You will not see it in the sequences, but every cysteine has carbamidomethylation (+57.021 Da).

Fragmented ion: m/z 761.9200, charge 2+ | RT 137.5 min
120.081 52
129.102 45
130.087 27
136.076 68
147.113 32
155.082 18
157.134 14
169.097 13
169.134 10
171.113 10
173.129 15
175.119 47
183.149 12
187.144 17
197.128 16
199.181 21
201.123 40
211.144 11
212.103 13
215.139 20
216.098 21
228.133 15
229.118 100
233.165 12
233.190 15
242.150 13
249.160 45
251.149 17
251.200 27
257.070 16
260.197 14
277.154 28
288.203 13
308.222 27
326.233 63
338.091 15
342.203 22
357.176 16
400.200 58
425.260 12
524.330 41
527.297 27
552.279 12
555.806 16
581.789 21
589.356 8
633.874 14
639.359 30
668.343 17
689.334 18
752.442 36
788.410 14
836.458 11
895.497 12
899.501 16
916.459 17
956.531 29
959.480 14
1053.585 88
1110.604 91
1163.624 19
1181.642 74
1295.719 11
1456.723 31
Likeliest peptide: VEIAGPGFIN[+0.9840]VHLR, high
Molecular formula: C70H111N19O19; Monoisotopic mass: 1521.8304 Da; Mass error: -3.2 ppm; Explained intensity: 46%; Source protein: Arginine--tRNA ligase, cytoplasmic (RARS1, P54136); Protein positions: 154-167; Precursor neutral mass: 1521.825 Da; Order not fixed by the main ion series: V1-E2
Peak labels:
175.12 → y1 +R
288.20 → y2 +L
425.26 → y3 +H
524.33 → y4 +V
639.36 → y5 +N[+0.9840]
752.44 → y6 +I
899.50 → y7 +F
956.53 → y8 +G
1053.59 → y9 +P
527.30 → y9^2
1110.60 → y10 +G
555.81 → y10^2
1181.64 → y11 +A
229.12 → b2 +VE
342.20 → b3 +I
201.12 → a2
155.08 → GP internal
212.10 → GPG internal
242.15 → IAG internal
251.15 → HL internal
120.08 → immonium F

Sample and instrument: The sample derives from Homo sapiens. Sample conditions: run type: fraction series; strain: HEK293; material: cells; dose: 250 µg peptide; fraction: 06. The protease used was trypsin. Precursors were fragmented using HCD.